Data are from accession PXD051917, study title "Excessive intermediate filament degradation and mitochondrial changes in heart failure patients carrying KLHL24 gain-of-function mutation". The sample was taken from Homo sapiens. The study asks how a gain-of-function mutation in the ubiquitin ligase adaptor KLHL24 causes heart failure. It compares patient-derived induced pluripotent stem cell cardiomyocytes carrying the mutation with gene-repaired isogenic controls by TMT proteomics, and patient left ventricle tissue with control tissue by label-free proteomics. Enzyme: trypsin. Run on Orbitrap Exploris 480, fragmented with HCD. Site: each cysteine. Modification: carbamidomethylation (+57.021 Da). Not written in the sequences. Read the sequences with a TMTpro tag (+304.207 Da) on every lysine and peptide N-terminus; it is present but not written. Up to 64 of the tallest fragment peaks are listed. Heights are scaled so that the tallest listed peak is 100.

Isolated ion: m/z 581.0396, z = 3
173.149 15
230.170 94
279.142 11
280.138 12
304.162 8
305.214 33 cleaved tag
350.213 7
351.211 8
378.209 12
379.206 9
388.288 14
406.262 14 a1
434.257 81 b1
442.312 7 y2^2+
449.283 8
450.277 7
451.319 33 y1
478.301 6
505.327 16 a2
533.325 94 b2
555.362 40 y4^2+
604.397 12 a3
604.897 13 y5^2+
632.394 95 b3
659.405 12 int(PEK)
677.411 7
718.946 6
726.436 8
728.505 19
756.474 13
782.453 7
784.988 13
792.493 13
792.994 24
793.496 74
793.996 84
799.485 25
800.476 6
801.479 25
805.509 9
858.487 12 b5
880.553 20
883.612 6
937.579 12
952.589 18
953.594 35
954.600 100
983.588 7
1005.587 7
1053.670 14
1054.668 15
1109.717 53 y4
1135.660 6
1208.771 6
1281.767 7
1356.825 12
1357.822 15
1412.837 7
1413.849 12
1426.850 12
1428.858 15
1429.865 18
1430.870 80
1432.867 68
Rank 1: EVVPEKK [0.95]
Modified residues: only the fixed ones
Elemental formula: C61[13C]21H140N12[15N]6O21
Mass error: +0.2 ppm
Explained intensity: 33%
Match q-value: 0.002
Source protein: Titin (TTN, Q8WZ42)
Taxon: Homo sapiens
Neutral mass: 1740.097 Da